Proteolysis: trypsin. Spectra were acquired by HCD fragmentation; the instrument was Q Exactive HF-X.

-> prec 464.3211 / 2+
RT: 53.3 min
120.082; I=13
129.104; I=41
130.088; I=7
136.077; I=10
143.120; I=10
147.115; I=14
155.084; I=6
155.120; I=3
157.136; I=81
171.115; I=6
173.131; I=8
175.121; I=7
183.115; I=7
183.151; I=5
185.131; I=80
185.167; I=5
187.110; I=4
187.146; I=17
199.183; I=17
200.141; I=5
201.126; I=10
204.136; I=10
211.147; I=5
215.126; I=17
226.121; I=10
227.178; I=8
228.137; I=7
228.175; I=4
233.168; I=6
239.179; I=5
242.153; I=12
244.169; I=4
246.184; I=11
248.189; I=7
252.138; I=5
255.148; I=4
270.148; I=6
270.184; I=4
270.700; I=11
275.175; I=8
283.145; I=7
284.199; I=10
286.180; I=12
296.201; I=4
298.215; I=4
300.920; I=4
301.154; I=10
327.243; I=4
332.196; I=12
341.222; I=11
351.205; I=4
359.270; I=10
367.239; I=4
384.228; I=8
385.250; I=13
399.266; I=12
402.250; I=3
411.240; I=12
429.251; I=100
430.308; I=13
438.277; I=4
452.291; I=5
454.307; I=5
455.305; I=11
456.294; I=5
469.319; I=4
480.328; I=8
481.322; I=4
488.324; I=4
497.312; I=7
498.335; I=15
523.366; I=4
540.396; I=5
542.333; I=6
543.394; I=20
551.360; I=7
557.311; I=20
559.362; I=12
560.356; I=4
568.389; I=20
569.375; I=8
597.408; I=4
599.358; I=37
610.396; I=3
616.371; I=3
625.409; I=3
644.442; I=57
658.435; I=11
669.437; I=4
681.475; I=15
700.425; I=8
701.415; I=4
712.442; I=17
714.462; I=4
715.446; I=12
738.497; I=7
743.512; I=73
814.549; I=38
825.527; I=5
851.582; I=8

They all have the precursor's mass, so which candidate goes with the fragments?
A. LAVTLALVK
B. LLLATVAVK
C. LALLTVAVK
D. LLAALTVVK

The peptide is LAVTLALVK (A). b and y ions matched to peaks: 13 for A, 4 for B, 6 for C and 5 for D.

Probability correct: 0.99
Peak identities:
147.12  y1 +K
246.18  y2 +V
359.27  y3 +L
430.31  y4 +A
543.39  y5 +L
644.44  y6 +T
743.51  y7 +V
814.55  y8 +A
185.13  b2 +LA
284.20  b3 +V
385.25  b4 +T
498.34  b5 +L
569.38  b6 +A
129.10  y1-H2O
130.09  y1-NH3
399.27  y8-NH3++
367.24  b4-H2O
480.33  b5-H2O
551.36  b6-H2O
157.14  a2
286.18  int TLA
298.22  int LAL
Likely co-fragmented peptide: VKNLILLGLPGAGK/3 at m/z 464.98, with y2 204.14, b2 228.18, y3 275.18, y4 332.20, y5 429.25, b4 455.31, y6 542.33, b5 568.39, y7 599.36, b6 681.48, y8 712.44, y9 825.53, b8 851.58